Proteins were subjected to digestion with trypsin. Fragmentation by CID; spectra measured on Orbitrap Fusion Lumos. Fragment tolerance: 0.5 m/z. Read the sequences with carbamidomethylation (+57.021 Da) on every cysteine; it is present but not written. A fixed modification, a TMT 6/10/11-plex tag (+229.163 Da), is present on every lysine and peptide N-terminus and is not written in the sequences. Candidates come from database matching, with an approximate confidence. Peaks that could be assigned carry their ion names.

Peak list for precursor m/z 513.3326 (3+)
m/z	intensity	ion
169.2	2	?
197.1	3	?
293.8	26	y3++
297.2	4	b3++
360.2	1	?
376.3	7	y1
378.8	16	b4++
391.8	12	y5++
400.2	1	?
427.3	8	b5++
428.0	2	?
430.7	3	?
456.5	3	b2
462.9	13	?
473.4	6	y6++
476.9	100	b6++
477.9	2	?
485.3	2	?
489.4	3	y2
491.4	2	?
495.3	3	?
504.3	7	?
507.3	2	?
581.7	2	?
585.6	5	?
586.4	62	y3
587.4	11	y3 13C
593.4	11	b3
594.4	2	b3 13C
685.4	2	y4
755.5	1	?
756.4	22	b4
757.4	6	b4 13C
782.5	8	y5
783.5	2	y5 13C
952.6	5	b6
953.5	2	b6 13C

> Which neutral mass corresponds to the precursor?
1536.976 Da, calculated as (m/z − 1.00728) × 3.

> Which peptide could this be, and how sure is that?
LIHYPVPIK [confident]

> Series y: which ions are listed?
y1, y2, y3, y4, y5 and y6.